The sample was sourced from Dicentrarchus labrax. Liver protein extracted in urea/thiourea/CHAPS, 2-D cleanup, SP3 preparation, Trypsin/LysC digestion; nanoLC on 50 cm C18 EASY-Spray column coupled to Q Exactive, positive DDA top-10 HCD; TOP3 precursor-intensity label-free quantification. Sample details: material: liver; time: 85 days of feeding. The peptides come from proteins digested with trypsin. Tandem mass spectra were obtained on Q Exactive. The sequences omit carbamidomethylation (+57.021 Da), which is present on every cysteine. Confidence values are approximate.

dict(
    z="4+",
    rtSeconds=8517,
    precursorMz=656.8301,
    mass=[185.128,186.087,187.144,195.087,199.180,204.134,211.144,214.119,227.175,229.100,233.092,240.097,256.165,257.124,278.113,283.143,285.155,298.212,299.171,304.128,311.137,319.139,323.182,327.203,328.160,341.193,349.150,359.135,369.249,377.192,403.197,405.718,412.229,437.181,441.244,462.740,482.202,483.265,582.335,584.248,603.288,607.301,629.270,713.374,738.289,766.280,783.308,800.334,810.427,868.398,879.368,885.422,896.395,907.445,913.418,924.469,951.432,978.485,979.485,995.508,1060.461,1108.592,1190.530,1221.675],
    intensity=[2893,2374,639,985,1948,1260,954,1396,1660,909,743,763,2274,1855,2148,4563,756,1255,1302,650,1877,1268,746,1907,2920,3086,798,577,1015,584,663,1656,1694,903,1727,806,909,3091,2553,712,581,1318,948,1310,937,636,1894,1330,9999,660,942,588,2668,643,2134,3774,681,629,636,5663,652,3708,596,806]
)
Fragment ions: AI internal at 185.128, NA internal at 186.087, HG internal at 195.087, II-28 internal at 199.180, y2 at 204.134, AAA internal at 214.119, II internal at 227.175, PM internal at 229.100, AAI internal at 256.165, NAA internal at 257.124, YN internal at 278.113, a2 at 283.143, GNL internal at 285.155, AII internal at 298.212, IAN internal at 299.171, b2 at 311.137, FGN internal at 319.139, y3-18 at 323.182, AAAI internal at 327.203, NAAA internal at 328.160, y3 at 341.193, YNA internal at 349.150, AAII internal at 369.249, y8^2 at 405.718, y4 at 412.229, y9^2 at 462.740, b4 at 482.202, y5 at 483.265, y6 at 582.335, PMVAAH internal at 607.301, b5 at 629.270, y7 at 713.374, b7-17 at 783.308, b7 at 800.334, y8 at 810.427, a8 at 885.422, b8-17 at 896.395, y9-17 at 907.445, b8 at 913.418, y9 at 924.469, y10-17 at 978.485, y10-17 13C at 979.485, y10 at 995.508, y11 at 1108.592, b10 at 1190.530, y12 at 1221.675
Match: YFGNFGNLYNAAAIIANPMVAAHGK - almost certain
PTMs: none | Elemental formula: C121H178N32O32S | Precursor error: -3.5 ppm | Matched intensity: 87% | Bonds covered: 17 of 24 | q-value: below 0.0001 | Protein match: Hemoglobin, beta embryonic 1.3 (LOC127357134, A0A1L6V015) | Organism: Dicentrarchus labrax | Residues the ladder does not order: Y1-F2, G3-N4, G6-N7, Y9-N10, G24-K25